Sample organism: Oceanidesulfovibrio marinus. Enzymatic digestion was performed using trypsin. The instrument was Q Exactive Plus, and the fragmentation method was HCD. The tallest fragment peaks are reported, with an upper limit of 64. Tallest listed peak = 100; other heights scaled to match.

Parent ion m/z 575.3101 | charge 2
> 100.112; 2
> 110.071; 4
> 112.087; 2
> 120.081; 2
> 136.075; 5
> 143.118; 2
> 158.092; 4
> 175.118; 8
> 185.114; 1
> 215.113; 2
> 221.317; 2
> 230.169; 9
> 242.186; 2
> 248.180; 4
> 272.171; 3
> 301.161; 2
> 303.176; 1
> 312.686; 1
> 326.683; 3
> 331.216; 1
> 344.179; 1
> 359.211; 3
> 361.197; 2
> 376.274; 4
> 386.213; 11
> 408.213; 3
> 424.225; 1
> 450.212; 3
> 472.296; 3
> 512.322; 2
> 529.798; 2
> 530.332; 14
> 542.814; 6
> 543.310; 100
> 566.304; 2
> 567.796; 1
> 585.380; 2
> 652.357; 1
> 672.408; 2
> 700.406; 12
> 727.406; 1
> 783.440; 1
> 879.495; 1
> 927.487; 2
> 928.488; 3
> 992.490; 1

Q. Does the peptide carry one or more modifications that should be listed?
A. Yes. On the peptide: a TMT 6/10/11-plex tag on the N-terminus and oxidation on M5.

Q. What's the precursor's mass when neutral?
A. First m/z − 1.00728, then × 2: 1148.606 Da.

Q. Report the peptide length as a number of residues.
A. The peptide has 8 residues.

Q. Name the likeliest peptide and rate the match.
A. [TMT6plex]-ELLDM[Oxidation]AGR
ID confidence: almost certain
Alternative assignments: none close

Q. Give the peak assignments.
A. 112.087 [imm. R-NH3] | 158.092 [y1-NH3] | 175.118 [y1] | 215.113 [y2-NH3] | 230.169 [tag ion] | 303.176 [y3] | 331.216 [a1] | 359.211 [b1] | 386.213 [y4-CH4SO] | 450.212 [y4] | 472.296 [b2] | 543.310 [p-CH4SO²⁺] | 566.304 [p-H2O²⁺] | 585.380 [b3] | 672.408 [a4] | 700.406 [b4] | 727.406 [y7-CH4SO] | 783.440 [b5-CH4SO]

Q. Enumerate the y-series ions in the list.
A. y1, y3 and y4.

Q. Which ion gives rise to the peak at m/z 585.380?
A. The peak at m/z 585.380 is b3: the first 3 residues (ELL), charge 1+.

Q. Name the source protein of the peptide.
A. diguanylate cyclase (DQK91_11710, A0A6P1ZJF7), residues 141 to 148.

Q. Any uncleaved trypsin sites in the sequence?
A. None were missed.